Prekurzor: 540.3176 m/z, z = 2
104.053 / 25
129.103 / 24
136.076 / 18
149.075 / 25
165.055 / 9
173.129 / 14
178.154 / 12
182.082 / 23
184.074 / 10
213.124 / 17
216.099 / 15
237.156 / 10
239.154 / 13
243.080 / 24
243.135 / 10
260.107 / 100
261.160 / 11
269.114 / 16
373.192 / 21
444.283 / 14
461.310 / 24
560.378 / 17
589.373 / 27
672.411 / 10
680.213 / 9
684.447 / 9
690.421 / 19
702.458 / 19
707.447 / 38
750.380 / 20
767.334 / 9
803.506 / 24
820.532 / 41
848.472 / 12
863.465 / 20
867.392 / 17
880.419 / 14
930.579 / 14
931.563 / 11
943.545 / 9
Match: MQIFVKTLT-[Amidated] (confidence 99%)
Mods: amidation on the C-terminus; Formula: C50H86N12O12S; Calculated monoisotopic mass: 1078.6209 Da; Precursor mass error: -0.2 ppm; Backbone bonds with an ion: 5 of 8; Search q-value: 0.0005; Neutral mass: 1078.621 Da; Order taken from the database: M1-Q2, K6-T7, L8-T9
Peak labels: 104.053 (immonium M); 243.080 (b2-NH3); 260.107 (b2); 261.160 (internal-IF); 373.192 (b3); 444.283 (y4-NH3); 461.310 (y4); 560.378 (y5); 690.421 (y6-NH3); 707.447 (y6); 803.506 (y7-NH3); 820.532 (y7); 848.472 (b7); 930.579 (y8-H2O); 931.563 (y8-NH3); 943.545 (b8-H2O)

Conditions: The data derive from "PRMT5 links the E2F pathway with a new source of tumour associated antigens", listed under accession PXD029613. This sample is of Homo sapiens origin. Sample conditions: strain: HCT116; material: colon cancer cells. No protease digestion was performed before the peptides were measured. Tandem mass spectra were obtained on Orbitrap Fusion Lumos.